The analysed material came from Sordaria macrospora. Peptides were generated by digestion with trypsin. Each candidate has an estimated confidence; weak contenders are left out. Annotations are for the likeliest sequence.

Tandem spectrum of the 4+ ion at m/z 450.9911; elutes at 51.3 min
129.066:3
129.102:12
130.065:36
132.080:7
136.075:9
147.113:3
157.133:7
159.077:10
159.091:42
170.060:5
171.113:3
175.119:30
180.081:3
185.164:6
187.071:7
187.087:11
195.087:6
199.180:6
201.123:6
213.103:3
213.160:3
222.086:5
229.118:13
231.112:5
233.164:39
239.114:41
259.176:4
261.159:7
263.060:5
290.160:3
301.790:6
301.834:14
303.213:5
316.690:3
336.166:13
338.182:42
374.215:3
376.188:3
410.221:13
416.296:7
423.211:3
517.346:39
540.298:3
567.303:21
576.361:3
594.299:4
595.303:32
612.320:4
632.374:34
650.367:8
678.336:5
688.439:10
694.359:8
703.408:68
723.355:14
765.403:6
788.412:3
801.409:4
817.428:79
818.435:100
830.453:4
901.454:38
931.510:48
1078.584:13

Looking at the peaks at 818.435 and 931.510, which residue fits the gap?
A gap of 113.075 fits leucine or isoleucine (L/I), residue mass 113.084.

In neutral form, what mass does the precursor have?
A neutral mass of 1799.935 Da follows from (m/z − 1.00728) × 4.

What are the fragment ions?
y7 818.435 | y6 703.408 | y8 931.510 | immonium W 159.091 | b3 338.182 | b2 239.114 | internal-FL-CO 233.164 | y4 517.346 | y5 632.374 | b5 595.303 | y1 175.119 | y14³⁺ 567.303 | b6 723.355 | internal-LD 229.118 | y9 1078.584 | internal-DA-CO 159.077 | y3 416.296 | internal-FL 261.159 | internal-DA 187.071 | internal-LD-CO 201.123 | y2 303.213 | y7-NH3 801.409 | y4²⁺ 259.176 | internal-FLD 376.188 | y5²⁺ 316.690 | internal-VA 171.113

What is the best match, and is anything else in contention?
THVAWQFLDADTLKR - 99%